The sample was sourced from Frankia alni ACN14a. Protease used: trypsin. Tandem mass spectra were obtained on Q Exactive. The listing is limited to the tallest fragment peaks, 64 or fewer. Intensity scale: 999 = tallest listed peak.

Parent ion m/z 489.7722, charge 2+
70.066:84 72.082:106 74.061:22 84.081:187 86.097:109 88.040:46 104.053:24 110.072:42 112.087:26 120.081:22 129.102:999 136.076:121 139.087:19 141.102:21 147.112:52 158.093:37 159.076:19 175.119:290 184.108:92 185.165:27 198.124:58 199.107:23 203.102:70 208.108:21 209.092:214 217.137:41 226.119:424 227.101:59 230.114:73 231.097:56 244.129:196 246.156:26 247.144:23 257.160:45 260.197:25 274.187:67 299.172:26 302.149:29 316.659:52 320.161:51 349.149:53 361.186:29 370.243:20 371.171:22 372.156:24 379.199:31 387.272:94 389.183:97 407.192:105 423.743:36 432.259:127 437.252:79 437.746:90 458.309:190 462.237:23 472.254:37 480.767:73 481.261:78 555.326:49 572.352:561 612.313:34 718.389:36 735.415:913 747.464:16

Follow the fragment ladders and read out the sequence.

At charge 2+, a precursor m/z of 489.7722 gives a neutral mass of 977.530 Da.

Series: y; read from: C-terminus; start: water plus a proton (19.018):
y1 175.119: +156.101 = R
y2 274.187: +99.068 = V
y3 387.272: +113.085 = L/I
y4 458.309: +71.037 = A
y5 572.352: +114.043 = N
y6 735.415: +163.063 = Y
Last y -> MH+ (whole peptide): 243.12 = a gap that could be D + K, or R + S

Stepping through the b ions from the N-terminus, beginning from a proton (1.007):
b2 244.129: +243.122 = a gap that could be D + K, or R + S
b3 407.192: +163.063 = Y

Result: [243.122]YNALVR, incomplete where a mass is shown. L is written for L/I.

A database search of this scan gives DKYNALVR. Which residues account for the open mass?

Gap 243.122 -> DK (243.122)
Its calculated mass is 977.529 Da, and the precursor gives 977.530.

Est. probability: 99%
Annotated peaks: 72.082 immonium V, 84.081 immonium K-17, 86.097 immonium L/I, 88.040 a1, 112.087 immonium R-17, 136.076 immonium Y, 158.093 y1-17, 175.119 y1, 226.119 b2-18, 227.101 b2-17, 244.129 b2, 257.160 y2-17, 274.187 y2, 299.172 internal-NAL, 349.149 internal-YNA, 370.243 y3-17, 379.199 a3, 387.272 y3, 389.183 b3-18, 407.192 b3, 423.743 y7-17^2+, 432.259 y7^2+, 458.309 y4, 462.237 internal-YNAL, 480.767 parent-18^2+, 481.261 parent-17^2+, 555.326 y5-17, 572.352 y5, 718.389 y6-17, 735.415 y6